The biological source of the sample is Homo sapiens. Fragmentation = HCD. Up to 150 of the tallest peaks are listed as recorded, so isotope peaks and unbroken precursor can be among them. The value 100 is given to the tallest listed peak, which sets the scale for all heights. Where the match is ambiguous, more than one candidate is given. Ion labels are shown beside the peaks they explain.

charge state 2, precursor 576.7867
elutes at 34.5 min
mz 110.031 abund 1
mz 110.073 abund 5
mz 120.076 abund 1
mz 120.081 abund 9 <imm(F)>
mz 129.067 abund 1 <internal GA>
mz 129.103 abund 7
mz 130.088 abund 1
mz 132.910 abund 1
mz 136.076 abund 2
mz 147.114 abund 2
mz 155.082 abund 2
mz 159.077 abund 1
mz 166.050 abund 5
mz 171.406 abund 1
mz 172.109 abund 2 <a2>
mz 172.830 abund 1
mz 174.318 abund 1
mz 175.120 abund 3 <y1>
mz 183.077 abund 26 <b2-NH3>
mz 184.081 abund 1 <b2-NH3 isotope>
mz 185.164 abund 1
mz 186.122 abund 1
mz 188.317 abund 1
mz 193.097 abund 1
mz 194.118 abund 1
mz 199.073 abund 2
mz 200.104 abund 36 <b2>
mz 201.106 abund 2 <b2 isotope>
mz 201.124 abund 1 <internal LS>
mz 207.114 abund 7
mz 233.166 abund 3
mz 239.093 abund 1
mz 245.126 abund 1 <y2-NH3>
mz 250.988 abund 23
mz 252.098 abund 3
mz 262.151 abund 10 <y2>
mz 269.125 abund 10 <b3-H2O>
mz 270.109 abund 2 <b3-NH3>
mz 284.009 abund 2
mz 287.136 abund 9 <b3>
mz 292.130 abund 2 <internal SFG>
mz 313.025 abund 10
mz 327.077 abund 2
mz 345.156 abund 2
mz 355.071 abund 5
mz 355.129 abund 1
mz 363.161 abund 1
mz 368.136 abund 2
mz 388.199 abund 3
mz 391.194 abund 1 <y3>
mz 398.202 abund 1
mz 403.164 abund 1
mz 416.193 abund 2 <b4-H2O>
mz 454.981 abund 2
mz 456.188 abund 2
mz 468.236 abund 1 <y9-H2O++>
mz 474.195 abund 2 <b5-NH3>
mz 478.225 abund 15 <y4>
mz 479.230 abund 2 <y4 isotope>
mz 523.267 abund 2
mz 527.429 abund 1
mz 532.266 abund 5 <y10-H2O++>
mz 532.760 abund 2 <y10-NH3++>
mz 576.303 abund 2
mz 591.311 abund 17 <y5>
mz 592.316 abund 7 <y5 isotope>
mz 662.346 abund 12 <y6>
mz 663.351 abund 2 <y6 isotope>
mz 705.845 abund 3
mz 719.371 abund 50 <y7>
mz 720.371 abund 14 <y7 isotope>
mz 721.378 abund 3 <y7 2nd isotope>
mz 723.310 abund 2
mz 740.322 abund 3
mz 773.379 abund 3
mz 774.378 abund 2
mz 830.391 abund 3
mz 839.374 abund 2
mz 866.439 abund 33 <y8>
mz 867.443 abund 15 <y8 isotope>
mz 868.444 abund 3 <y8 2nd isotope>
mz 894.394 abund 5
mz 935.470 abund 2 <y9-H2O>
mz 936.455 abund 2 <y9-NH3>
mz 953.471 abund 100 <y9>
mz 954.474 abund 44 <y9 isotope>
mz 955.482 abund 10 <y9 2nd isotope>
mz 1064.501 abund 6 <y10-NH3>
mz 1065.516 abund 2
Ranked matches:
1) AQSFGALSESR (near certain)
Theoretical neutral mass: 1151.5571 Da
Precursor mass error: +1.5 ppm
Source protein: E3 ubiquitin-protein ligase RNF13 (RNF13, O43567)
Protein positions: 320-330
Species: Homo sapiens